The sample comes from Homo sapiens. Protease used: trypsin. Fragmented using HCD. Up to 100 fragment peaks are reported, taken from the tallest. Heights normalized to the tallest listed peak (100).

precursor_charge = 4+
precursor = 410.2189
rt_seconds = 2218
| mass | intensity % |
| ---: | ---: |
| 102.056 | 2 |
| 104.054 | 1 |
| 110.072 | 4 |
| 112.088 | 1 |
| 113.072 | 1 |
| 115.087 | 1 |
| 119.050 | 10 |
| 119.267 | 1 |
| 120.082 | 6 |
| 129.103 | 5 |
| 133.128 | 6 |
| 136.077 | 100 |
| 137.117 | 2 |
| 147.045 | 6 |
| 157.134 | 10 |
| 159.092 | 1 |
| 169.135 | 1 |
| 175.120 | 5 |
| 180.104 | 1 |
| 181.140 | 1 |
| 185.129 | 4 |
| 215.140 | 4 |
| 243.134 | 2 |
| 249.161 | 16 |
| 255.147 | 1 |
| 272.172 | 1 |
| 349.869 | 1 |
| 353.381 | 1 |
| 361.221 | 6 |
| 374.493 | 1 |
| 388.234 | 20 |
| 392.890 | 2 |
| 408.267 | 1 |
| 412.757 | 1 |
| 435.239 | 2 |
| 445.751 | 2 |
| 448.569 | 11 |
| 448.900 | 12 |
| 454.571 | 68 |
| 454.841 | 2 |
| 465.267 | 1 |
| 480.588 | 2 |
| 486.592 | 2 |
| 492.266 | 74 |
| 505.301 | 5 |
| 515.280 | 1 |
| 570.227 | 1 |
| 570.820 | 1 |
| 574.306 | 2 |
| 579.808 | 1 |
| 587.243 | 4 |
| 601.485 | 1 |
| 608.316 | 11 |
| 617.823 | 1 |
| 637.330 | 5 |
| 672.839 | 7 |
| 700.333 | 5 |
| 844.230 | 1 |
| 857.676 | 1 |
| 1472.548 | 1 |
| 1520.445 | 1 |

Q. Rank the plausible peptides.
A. YLEGERDAIRYPR 99%

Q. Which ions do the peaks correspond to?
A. 102.056 [imm. E]; 112.088 [imm. R-NH3]; 136.077 [imm. Y]; 157.134 [int(AI-CO)]; 175.120 [y1]; 185.129 [int(AI)]; 215.140 [int(LE-CO)]; 243.134 [int(LE)]; 249.161 [a2]; 255.147 [y2-NH3]; 272.172 [y2]; 388.234 [y6(2+)]; 435.239 [y3]; 445.751 [y7(2+)]; 454.571 [y11(3+)]; 492.266 [y12(3+)]; 515.280 [y8-NH3(2+)]; 574.306 [y4-NH3]; 579.808 [y9-NH3(2+)]; 608.316 [y10-NH3(2+)]; 672.839 [y11-NH3(2+)]

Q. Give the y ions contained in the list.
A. y1, y2, y3, y6, y7, y11 and y12.